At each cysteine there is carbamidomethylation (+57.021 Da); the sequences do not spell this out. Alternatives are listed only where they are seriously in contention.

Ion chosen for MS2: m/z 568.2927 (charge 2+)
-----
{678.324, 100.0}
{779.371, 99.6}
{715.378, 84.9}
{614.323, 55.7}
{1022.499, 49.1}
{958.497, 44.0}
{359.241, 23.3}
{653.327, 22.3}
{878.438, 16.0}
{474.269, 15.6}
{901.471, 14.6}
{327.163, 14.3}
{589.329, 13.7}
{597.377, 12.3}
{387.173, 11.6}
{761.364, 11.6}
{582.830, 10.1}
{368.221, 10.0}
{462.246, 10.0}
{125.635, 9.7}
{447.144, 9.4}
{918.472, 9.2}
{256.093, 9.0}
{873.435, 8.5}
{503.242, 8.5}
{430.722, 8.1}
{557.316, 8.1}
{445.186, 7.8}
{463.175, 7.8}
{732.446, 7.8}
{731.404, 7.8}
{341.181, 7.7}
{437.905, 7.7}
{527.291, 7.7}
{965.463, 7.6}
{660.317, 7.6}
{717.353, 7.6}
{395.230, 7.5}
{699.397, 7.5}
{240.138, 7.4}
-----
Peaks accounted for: 359.241 -> y3, 474.269 -> y4, 678.324 -> y6, 779.371 -> y7, 878.438 -> y8, 965.463 -> y9, 1022.499 -> y10, 614.323 -> y6-CH4SO, 660.317 -> y6-H2O, 715.378 -> y7-CH4SO, 761.364 -> y7-H2O, 430.722 -> y8-H2O++, 901.471 -> y9-CH4SO, 958.497 -> y10-CH4SO, 503.242 -> y10-NH3++, 240.138 -> b3-H2O
Top hit: LGSVTGM[+15.9949]DLAR - firm
Modified residues: oxidation on M7 | Formula: C46H82N14O17S | Theoretical neutral mass: 1134.5703 Da | Bond coverage: 7 of 10 | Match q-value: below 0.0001 | Protein: Manganese transporter pdt1 (pdt1, Q10177) | Location: 126-136 | Order taken from the database: G6-M7, L9-R11

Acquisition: The origin of the sample is Schizosaccharomyces pombe 927. Anti-cMyc immunoprecipitation from mitochondria (Mg2+), short SDS-PAGE migration, Coomassie staining, in-gel trypsin digestion; nanoElute C18 Aurora column 100 min gradient, timsTOF Pro PASEF DDA, m/z 100-1700. Sample conditions: material: mitochondria; extract: anti-cMyc immunoprecipitate. Proteins were digested with trypsin. MS used: timsTOF Pro.